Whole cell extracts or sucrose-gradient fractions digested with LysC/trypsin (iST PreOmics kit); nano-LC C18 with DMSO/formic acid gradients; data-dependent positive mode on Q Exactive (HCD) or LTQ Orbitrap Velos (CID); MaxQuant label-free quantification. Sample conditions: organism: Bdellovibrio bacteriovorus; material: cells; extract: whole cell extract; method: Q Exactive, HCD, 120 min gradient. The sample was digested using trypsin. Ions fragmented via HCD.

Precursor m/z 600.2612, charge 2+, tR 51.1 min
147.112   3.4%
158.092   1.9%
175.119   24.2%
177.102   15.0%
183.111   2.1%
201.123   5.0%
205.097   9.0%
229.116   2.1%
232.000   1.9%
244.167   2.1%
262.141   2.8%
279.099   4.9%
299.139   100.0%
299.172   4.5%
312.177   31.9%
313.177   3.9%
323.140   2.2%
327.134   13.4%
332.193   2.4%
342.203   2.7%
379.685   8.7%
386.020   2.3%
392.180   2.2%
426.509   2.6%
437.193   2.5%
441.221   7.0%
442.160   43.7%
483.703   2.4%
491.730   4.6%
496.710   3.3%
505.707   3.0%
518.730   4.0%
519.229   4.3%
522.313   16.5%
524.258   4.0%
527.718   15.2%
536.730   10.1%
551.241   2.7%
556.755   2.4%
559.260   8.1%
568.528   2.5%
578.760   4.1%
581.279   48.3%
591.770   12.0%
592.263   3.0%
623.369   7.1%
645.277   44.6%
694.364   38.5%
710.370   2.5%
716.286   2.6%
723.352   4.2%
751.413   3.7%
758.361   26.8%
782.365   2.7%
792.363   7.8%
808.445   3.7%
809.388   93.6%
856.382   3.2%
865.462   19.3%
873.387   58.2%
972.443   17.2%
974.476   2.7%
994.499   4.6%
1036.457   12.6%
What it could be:
#1 YYDLGM(+15.99)EHR (99%)
Modified residues: oxidation on M6
Elemental formula: C52H74N14O17S
Bonds covered: 7 of 8
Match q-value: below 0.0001
Neutral mass: 1198.508 Da
Order taken from the database: G5-M6
Fragment matches: 158.09 is y1-NH3; 175.12 is y1; 201.12 is int DL-CO; 229.12 is int DL; 279.10 is int YD; 299.14 is a2; 312.18 is y2; 323.14 is y5++; 327.13 is b2; 379.69 is y6++; 392.18 is int YDL; 437.19 is y7++; 441.22 is y3; 442.16 is b3; 518.73 is y8++; 519.23 is y8++ isotope; 524.26 is y4-CH4SO; 581.28 is y5-CH4SO; 645.28 is y5; 694.36 is y6-CH4SO; 758.36 is y6; 809.39 is y7-CH4SO; 873.39 is y7; 1036.46 is y8
Likely also present: GFEGGQTPLHR (2+), giving 205.10 is b2; 522.31 is y4; 808.45 is y7; 865.46 is y8; 994.50 is y9